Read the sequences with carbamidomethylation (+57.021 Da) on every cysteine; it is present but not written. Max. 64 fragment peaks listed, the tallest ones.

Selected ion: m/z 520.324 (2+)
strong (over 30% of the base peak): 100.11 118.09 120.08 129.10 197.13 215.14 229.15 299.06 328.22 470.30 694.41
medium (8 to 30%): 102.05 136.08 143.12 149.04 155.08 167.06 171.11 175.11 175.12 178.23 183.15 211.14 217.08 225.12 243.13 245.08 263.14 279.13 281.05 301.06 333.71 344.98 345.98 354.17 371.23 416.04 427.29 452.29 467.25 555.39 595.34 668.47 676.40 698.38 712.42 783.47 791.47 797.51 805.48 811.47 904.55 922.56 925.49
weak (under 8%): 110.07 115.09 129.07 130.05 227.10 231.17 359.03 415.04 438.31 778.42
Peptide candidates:
1. ELELKVPLV | 99%
Mods: none | Intensity explained: 41% | Protein match: Succinate--CoA ligase [GDP-forming] subunit beta, mitochondrial (SUCLG2, Q96I99) | Position in protein: 382-390 | Peptide ends: one end was not made by the enzyme
Peaks accounted for: 102.05 -> a1 | 118.09 -> y1 | 215.14 -> a2 | 225.12 -> b2-H2O | 231.17 -> y2 | 243.13 -> b2 | 328.22 -> y3 | 354.17 -> b3-H2O | 371.23 -> internal ELK | 427.29 -> y4 | 438.31 -> internal LKVP | 467.25 -> b4-H2O | 470.30 -> internal ELKV | 555.39 -> y5 | 595.34 -> b5-H2O | 668.47 -> y6 | 694.41 -> b6-H2O | 712.42 -> b6 | 791.47 -> b7-H2O | 797.51 -> y7 | 904.55 -> b8-H2O | 922.56 -> b8

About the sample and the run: The sample material stems from Homo sapiens. The protease used was trypsin. Measured on Orbitrap Fusion Lumos (HCD).